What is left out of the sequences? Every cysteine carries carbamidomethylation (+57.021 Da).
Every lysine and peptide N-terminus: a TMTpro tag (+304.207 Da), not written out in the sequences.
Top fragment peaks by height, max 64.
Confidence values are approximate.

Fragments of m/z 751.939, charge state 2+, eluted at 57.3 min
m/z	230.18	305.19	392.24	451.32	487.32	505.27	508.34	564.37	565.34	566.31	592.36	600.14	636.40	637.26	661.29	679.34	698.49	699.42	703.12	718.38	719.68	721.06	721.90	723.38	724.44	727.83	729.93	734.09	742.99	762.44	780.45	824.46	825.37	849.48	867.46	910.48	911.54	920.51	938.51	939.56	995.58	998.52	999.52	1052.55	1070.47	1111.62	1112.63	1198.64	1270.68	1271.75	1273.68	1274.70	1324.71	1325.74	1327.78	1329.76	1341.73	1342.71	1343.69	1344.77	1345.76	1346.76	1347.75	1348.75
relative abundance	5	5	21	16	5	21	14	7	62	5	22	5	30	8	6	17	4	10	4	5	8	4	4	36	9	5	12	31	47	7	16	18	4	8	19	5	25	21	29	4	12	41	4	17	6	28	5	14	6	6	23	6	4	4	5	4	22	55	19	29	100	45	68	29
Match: SLSSTSAGGK
Match confidence: 99%
Mods: only the fixed ones; Calculated mass: 1501.8597 Da; Bonds covered: 9 of 9; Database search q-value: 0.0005; Neutral mass: 1501.863 Da; Stretches of unproven order: none
Fragment assignments: y1 = 451.32 | y2 = 508.34 | y3 = 565.34 | y4 = 636.40 | y5 = 723.38 | y6 = 824.46 | y7 = 911.54 | y8 = 998.52 | y9 = 1111.62 | b1 = 392.24 | b2 = 505.27 | b3 = 592.36 | b4 = 679.34 | b5 = 780.45 | b6 = 867.46 | b7 = 938.51 | b8 = 995.58 | b9 = 1052.55 | b2-H2O = 487.32 | b4-H2O = 661.29 | b5-H2O = 762.44 | b6-H2O = 849.48 | b7-H2O = 920.51 | a3 = 564.37 | a7 = 910.48 | precursor-H2O++ = 742.99 | y3 isotope = 566.31 | y4 isotope = 637.26 | y5 isotope = 724.44 | y6 isotope = 825.37 | b7 isotope = 939.56 | y8 isotope = 999.52 | y9 isotope = 1112.63

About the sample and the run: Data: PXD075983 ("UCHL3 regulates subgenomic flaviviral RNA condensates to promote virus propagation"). Biological source: Homo sapiens. The sample: strain: HEK293; material: streptavidin pulldown of cell lysate; extract: biotinylated proteins (BASU proximity labelling, streptavidin enrichment); mixed conditions: ZIKV sfRNA-BoxB or control RNA motif, Zika virus or mock infection. The peptides come from proteins digested with trypsin. Data were collected with CID fragmentation on Q Exactive HF. Low-resolution MS/MS; allow 0.5 m/z on fragment masses.